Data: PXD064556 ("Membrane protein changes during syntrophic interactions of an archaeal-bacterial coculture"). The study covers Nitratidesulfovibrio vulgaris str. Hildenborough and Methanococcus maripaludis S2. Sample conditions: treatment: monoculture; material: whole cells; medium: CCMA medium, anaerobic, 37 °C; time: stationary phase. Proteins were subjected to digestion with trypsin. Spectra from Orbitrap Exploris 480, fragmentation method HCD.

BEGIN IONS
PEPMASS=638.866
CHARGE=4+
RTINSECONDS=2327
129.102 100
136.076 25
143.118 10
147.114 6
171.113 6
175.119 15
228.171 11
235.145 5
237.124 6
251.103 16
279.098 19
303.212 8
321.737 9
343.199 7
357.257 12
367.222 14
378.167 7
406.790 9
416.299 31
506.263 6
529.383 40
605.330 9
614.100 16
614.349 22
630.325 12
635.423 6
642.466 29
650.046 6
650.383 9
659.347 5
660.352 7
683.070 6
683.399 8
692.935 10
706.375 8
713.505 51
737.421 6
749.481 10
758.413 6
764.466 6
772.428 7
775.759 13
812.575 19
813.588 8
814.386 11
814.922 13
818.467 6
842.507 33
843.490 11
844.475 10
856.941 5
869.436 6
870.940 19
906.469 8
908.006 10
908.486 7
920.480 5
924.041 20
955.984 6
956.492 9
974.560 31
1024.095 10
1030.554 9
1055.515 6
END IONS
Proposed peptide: VKDYVTYGEIDKDTLVALILKR [99%]
Modified residues: none
Elemental formula: C117H194N28O35
Calculated mass: 2551.4261 Da
Bond coverage: 18 of 21
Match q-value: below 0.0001
Source protein: Large ribosomal subunit protein uL30 (rpl30, Q6LXD2)
Protein positions: 49-70
Species: Methanococcus maripaludis
Measured neutral mass: 2551.435 Da
Stretches of unproven order: G8-E9, K12-T14
Fragment matches: {"Imm-Y": 136.08, "int. VA-CO": 143.12, "int. VA": 171.11, "y1": 175.12, "b2": 228.17, "int. DY-CO": 251.10, "int. DY": 279.10, "y2": 303.21, "y5 2+": 321.74, "b3": 343.20, "y6 2+": 357.26, "int. DYV": 378.17, "y7 2+": 406.79, "y3": 416.30, "b4": 506.26, "y4": 529.38, "b5": 605.33, "y21 4+": 614.10, "y21 4+ M+1": 614.35, "y11 2+": 635.42, "y5": 642.47, "y17 3+": 650.05, "y17 3+ M+1": 650.38, "y18 3+": 683.07, "y18 3+ M+1": 683.40, "y12 2+": 692.94, "b6": 706.38, "y6": 713.51, "y19 3+": 737.42, "y13 2+": 749.48, "y20 3+": 775.76, "y7": 812.58, "b14 2+": 814.39, "y21 3+": 818.47, "y15 2+": 842.51, "b7": 869.44, "b15 2+": 870.94, "b16 2+": 920.48, "y16 2+": 924.04, "b17 2+": 955.98, "b17 2+ M+1": 956.49, "y17 2+": 974.56, "y18 2+": 1024.10, "b9": 1055.52}